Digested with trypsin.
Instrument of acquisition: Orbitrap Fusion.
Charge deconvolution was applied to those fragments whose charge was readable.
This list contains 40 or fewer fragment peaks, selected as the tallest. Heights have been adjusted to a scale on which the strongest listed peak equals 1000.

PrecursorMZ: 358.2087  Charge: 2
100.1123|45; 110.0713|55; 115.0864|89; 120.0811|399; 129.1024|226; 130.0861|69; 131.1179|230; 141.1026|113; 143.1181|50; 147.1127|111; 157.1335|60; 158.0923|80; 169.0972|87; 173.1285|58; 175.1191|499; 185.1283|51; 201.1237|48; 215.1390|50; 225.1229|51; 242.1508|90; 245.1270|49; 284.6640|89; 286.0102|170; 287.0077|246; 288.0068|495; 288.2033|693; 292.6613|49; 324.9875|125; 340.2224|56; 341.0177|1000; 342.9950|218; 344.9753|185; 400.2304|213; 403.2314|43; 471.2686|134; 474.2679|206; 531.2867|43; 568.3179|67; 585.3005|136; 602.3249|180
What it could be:
#1 LAGADIR [secure]
Mods: none
Formula: C30H54N10O10
Theoretical neutral mass: 714.4024 Da
Mass error: +0.6 ppm
Explained intensity: 31%
Neutral mass: 714.403 Da
Order not fixed by the main ion series: none
Fragment matches:
* 157.1335 = a_2
* 158.0923 = y_1-NH3
* 175.1191 = y_1
* 185.1283 = b_2
* 242.1508 = b_3
* 288.2033 = y_2
* 292.6613 = y_6-H2O^2
* 403.2314 = y_3
* 474.2679 = y_4
* 531.2867 = y_5
* 585.3005 = y_6-NH3
* 602.3249 = y_6